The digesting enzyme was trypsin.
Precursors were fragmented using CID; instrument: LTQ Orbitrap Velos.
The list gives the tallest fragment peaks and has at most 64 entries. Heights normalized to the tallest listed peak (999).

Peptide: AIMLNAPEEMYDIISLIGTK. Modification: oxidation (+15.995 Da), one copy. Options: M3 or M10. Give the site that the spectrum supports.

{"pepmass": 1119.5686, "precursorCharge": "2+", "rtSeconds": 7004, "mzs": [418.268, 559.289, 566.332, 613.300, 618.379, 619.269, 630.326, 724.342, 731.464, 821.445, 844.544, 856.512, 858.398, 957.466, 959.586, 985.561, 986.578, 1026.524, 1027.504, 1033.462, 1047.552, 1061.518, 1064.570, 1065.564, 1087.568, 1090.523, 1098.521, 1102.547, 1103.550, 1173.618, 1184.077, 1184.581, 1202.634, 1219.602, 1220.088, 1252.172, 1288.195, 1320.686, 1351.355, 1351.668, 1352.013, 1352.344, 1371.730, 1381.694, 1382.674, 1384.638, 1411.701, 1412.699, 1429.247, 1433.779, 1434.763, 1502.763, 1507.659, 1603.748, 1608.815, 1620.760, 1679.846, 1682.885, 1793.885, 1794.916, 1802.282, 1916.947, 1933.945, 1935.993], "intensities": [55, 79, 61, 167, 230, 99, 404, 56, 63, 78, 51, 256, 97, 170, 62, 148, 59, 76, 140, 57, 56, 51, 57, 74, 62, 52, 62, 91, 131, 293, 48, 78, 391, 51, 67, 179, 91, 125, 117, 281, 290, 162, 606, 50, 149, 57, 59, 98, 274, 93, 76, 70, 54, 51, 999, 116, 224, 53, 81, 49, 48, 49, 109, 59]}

ion(s): b(6) at 630.326, y(14) at 1608.815 and y(15) at 1679.846 | fits: M3 | does not fit: M10. The modification is on M3: AIM[Oxidation]LNAPEEMYDIISLIGTK.

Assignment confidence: very high, 99%
Ion assignments: 418.268 (y(4)); 618.379 (y(6) +SL); 731.464 (y(7) +I); 844.544 (y(8) +I); 959.586 (y(9) +D); 1608.815 (y(14)); 1679.846 (y(15) +A); 1793.885 (y(16) +N); 1027.504 (y(18)²⁺ +M[Oxidation]L); 559.289 (b(5)); 630.326 (b(6) +A); 1507.659 (b(13)); 1620.760 (b(14) +I); 1933.945 (b(17) +SLI); 613.300 (b(6)-NH3); 1603.748 (b(14)-NH3); 1916.947 (b(17)-NH3); 1087.568 (prec-CH4SO²⁺)